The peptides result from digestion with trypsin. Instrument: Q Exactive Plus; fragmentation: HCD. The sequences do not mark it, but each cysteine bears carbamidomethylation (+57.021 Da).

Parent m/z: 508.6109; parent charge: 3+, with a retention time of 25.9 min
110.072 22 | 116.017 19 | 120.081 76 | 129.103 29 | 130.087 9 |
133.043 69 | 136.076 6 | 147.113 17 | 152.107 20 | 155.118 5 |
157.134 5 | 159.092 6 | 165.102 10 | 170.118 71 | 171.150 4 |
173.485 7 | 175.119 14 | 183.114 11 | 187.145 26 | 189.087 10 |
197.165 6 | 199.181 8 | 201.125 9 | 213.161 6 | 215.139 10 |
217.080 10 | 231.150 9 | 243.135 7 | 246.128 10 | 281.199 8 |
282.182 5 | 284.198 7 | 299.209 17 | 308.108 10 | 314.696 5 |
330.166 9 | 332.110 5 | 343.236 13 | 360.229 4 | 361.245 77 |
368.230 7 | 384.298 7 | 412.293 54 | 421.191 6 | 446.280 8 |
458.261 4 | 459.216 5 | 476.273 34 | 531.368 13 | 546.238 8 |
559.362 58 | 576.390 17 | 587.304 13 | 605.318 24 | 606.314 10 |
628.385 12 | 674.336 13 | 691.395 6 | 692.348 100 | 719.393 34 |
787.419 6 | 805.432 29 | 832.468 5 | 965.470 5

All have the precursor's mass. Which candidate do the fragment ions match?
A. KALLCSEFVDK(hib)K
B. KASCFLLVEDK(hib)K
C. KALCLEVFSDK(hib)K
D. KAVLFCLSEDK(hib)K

D, KAVLFCLSEDK(hib)K.

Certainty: 90%
Matched peaks: y1 at 147.113; y2 at 361.245; y3 at 476.273; y4 at 605.318; y5 at 692.348; y6 at 805.432; y7 at 965.470; b3 at 299.209; b4 at 412.293; b5 at 559.362; b6 at 719.393; y1-H2O at 129.103; y1-NH3 at 130.087; y2-H2O at 343.236; y3-H2O at 458.261; y4-H2O at 587.304; y5-H2O at 674.336; y6-H2O at 787.419; b2-NH3 at 183.114; b3-H2O at 281.199; b3-NH3 at 282.182; a4 at 384.298; a5 at 531.368; a6 at 691.395; internal LS at 201.125; internal VL at 213.161; internal AVL at 284.198; internal FC at 308.108; internal DK(hib) at 330.166; internal SED at 332.110; internal VLF at 360.229; internal LFC at 421.191; internal SEDK(hib) at 546.238; immonium F at 120.081; immonium C(cam) at 133.043